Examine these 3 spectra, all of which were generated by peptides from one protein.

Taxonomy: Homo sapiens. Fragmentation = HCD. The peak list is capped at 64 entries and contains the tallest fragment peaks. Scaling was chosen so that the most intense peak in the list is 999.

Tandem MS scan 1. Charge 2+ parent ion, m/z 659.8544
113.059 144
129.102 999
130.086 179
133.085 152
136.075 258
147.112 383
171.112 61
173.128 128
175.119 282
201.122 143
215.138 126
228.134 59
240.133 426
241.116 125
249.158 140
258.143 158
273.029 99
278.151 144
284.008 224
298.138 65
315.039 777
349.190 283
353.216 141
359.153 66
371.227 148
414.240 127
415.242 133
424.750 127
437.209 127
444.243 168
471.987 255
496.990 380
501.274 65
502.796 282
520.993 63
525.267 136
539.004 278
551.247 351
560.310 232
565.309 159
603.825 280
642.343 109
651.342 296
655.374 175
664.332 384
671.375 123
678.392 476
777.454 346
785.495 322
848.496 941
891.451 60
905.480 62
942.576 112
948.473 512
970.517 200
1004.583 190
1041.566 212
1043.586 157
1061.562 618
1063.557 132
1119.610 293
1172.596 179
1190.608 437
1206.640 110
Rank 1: KEIGNIISDAMK (prob. 99%)
Peak annotations:
129.102,y1-H2O
1061.562,y10
948.473,y9
1190.608,y11
240.133,b2-H2O
664.332,y6
147.112,y1
551.247,y5
651.342,parent-NH3(2+)
349.190,y3
1041.566,b10
970.517,b9
130.086,y1-NH3
1172.596,b11
655.374,b6
258.143,b2
371.227,b3
278.151,y2
353.216,b3-H2O
525.267,b5-NH3
241.116,b2-NH3
891.451,y8

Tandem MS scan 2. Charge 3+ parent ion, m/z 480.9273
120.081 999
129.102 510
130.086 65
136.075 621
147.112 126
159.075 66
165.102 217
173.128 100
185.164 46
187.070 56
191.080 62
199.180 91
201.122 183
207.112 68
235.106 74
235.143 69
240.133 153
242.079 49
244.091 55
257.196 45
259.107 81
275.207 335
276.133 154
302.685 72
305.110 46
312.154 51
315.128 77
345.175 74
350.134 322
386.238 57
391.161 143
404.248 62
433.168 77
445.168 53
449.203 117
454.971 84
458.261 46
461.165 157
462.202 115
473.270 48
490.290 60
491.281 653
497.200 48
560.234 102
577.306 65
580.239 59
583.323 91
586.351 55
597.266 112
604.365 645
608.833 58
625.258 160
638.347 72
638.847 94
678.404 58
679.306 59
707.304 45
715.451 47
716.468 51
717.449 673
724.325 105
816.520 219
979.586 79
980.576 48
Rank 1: FQDAYVLLSEKK (prob. 99%)
Peak annotations:
120.081,Imm-F
717.449,y6
491.281,y4
604.365,y5
136.075,Imm-Y
129.102,y1-H2O
275.207,y2
350.134,int(DAY)
816.520,y7
201.122,int(LS)
625.258,b5
276.133,b2
391.161,b3
147.112,y1
449.203,int(DAYV)
462.202,b4
597.266,a5
724.325,b6
173.128,int(LS-CO)
638.847,y11-NH3(2+)
583.323,y10(2+)
259.107,b2-NH3
979.586,y8
315.128,int(QDA)
235.106,int(AY)
345.175,int(SEK)
302.685,y5(2+)
638.347,y11-H2O(2+)
207.112,int(AY-CO)
159.075,int(DA-CO)
130.086,y1-NH3
404.248,y3
490.290,y8(2+)
386.238,y3-H2O
187.070,int(DA)
244.091,int(QD)
586.351,y5-H2O
445.168,b4-NH3
473.270,y4-H2O
458.261,int(LSEK)
707.304,b6-NH3
257.196,y2-H2O

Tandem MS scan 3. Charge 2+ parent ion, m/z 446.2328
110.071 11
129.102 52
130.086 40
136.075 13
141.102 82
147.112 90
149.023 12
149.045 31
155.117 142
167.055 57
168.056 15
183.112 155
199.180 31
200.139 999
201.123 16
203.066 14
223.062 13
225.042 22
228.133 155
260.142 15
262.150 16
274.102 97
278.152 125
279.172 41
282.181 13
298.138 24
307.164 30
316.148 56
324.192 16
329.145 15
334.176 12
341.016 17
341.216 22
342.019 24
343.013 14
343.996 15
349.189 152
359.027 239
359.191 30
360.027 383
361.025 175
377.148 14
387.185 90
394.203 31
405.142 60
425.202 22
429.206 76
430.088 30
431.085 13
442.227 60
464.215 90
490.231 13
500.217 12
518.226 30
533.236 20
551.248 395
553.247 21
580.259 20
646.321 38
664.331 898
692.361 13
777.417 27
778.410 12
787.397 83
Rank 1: NIISDAMK (prob. 99%)
Peak annotations:
200.139,a2
664.331,y6
551.248,y5
228.133,b2
183.112,int(IS-H2O)
349.189,y3
278.152,y2
274.102,int(SDA)
387.185,int(ISDA)
464.215,y4
147.112,y1
405.142,int(SDAM)
316.148,int(ISD)
129.102,y1-H2O
130.086,y1-NH3
646.321,y6-H2O
777.417,y7
298.138,int(ISD-H2O)
341.216,b3
533.236,y5-H2O
201.123,int(IS)
324.192,b3-NH3
260.142,y2-H2O
203.066,int(SD)

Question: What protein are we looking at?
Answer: 60 kDa heat shock protein, mitochondrial (HSPD1, P10809).

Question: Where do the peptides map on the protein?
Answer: KEIGNIISDAMK (180-191), NIISDAMK (184-191), FQDAYVLLSEKK (239-250).

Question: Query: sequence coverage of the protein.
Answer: 4% of the protein: 24 of 573 residues.